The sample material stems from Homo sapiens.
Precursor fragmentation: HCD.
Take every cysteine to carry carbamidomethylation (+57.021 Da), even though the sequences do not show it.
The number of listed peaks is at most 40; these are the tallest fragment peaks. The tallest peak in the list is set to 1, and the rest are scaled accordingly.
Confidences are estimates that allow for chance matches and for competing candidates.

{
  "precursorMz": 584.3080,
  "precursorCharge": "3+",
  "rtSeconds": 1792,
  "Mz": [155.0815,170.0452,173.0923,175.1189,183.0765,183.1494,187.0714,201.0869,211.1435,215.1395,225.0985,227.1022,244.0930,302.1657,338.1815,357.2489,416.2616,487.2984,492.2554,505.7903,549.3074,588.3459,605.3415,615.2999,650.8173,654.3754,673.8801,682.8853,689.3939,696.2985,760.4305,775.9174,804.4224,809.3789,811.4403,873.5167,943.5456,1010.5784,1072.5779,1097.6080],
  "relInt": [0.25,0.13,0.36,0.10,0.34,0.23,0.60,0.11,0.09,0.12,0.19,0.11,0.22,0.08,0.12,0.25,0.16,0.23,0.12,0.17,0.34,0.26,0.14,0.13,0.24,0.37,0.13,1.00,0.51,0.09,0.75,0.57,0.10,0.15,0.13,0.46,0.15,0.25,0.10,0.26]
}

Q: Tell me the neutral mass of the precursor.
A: Evaluating 3 × (m/z − 1.00728) gives 1749.902 Da.

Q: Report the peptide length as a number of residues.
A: Residues: 17.

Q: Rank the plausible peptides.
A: EAGEGPISHLATTALQR, probability 99%

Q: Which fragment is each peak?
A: 682.8853 y13++, 760.4305 y7, 187.0714 int GE, 775.9174 y15++, 689.3939 y6, 873.5167 y8, 654.3754 y12++, 173.0923 a2, 183.0765 b2-H2O, 549.3074 y10++, 1097.6080 y10, 588.3459 y5, 155.0815 int GP, 1010.5784 y9, 487.2984 y4, 183.1494 int PI-CO, 244.0930 int GEG, 225.0985 int SH, 505.7903 y9++, 416.2616 y3, 811.4403 y16++, 673.8801 y13-H2O++, 338.1815 int ISH, 201.0869 b2, 175.1189 y1, 211.1435 int PI

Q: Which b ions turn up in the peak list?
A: b2.

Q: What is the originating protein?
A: Microsomal triglyceride transfer protein large subunit (MTTP, P55157), residues 494 to 510.

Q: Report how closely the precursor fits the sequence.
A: The error is +0.7 ppm, given a calculated m/z of 584.3076.